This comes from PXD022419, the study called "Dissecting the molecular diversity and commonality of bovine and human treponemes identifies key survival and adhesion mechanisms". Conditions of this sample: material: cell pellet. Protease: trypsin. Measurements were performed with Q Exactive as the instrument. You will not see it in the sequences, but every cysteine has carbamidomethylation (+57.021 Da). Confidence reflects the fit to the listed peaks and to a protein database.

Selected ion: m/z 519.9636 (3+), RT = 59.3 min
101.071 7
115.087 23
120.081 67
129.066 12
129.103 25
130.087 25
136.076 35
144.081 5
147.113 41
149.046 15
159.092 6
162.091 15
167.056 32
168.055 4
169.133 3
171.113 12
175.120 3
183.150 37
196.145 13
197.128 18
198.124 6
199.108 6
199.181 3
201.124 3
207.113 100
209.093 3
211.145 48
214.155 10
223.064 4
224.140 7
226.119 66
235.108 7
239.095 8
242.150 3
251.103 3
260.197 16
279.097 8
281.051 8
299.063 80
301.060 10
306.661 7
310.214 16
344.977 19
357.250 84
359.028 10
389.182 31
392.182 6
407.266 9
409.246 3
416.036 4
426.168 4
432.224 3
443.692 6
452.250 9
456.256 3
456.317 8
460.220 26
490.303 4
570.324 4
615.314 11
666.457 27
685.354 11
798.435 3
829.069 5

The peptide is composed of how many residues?
Residues: 14.

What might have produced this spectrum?
SFPQYAPTPLVPLK (prob. 99%)

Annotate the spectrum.
- immonium Q, 101.071
- immonium F, 120.081
- y(1)-H2O, 129.103
- y(1)-NH3, 130.087
- immonium Y, 136.076
- y(1), 147.113
- a(2), 207.113
- b(2), 235.108
- y(2), 260.197
- internal PLV, 310.214
- y(3), 357.250
- internal PQY, 389.182
- internal PLVP, 407.266
- internal PTPL, 409.246
- a(4), 432.224
- y(4), 456.317
- b(4), 460.220
- y(6), 666.457

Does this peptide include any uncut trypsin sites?
No site was missed.